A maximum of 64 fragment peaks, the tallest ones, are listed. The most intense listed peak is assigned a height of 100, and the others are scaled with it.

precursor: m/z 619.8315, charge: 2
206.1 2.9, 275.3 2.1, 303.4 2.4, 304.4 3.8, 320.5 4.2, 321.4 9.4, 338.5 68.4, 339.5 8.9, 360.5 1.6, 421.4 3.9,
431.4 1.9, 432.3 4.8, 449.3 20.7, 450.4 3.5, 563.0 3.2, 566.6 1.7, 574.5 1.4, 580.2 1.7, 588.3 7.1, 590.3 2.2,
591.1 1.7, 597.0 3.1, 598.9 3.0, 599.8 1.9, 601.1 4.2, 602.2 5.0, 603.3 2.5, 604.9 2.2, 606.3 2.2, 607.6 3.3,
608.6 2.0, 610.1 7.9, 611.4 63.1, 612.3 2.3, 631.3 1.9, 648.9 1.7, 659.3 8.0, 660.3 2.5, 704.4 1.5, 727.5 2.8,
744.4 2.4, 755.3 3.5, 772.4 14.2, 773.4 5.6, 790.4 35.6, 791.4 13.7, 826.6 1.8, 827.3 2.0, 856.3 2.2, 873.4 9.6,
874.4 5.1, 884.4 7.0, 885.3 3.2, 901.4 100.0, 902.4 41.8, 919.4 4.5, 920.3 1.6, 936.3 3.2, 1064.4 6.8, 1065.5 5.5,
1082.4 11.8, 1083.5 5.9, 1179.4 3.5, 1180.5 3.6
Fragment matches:
338.5: y2 or y5-H2O 2+
449.3: b3
450.4: b3 M+1
659.3: b5
660.3: b5 M+1
744.4: a6
755.3: b6-NH3
772.4: b6
790.4: y6
791.4: y6 M+1
873.4: a7
884.4: b7-NH3
885.3: b7-NH3 M+1
901.4: b7
902.4: b7 M+1
919.4: y7
920.3: y7 M+1
1082.4: y8
1083.5: y8 M+1
Plausible peptides:
* RYEPILEYR (high, 99%)
Calculated mass: 1237.6455 Da
Precursor mass error: +2.4 ppm
Share of listed intensity explained: 62%
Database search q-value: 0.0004
Neutral mass: 1237.648 Da
Stretches of unproven order: P4-I5, Y8-R9

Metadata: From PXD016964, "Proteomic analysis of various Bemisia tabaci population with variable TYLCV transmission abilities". This sample is of Bemisia tabaci origin. Recorded for this sample: material: whole adult insects; medium: cotton seedlings. Digestion enzyme: trypsin. Data were collected on LTQ Orbitrap Velos. Fragment m/z values are accurate only to about 0.5.